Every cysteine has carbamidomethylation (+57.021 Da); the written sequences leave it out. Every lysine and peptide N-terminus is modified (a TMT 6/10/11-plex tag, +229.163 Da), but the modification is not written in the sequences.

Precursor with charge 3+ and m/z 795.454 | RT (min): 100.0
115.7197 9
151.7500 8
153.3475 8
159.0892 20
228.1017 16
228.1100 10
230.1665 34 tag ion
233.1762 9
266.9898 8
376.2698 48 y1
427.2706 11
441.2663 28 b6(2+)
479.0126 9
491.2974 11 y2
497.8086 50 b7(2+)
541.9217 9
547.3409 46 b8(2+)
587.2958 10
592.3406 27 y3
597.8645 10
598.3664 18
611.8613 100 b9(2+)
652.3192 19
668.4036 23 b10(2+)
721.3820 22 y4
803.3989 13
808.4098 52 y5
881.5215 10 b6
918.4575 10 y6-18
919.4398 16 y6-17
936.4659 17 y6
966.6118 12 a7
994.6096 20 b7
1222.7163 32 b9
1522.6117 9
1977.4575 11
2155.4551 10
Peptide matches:
1. ERGLPVLVELLQSETDK (confident)
Theoretical neutral mass: 2383.3728 Da
Matched intensity: 72%
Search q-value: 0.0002
From protein: Splicing regulator ARVCF (Arvcf, P98203)
Residues: 709-725
Species: Mus musculus
Precursor neutral mass: 2383.340 Da
Order not shown by the fragments: E1-V6

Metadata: The analysed material came from Mus musculus. Recorded for this sample: run type: fraction series; material: striatum; mixed conditions: vehicle + L-dopa and sitagliptin + L-dopa; fraction: fraction 07. Protease: trypsin. Acquired on Orbitrap Exploris 240 with HCD.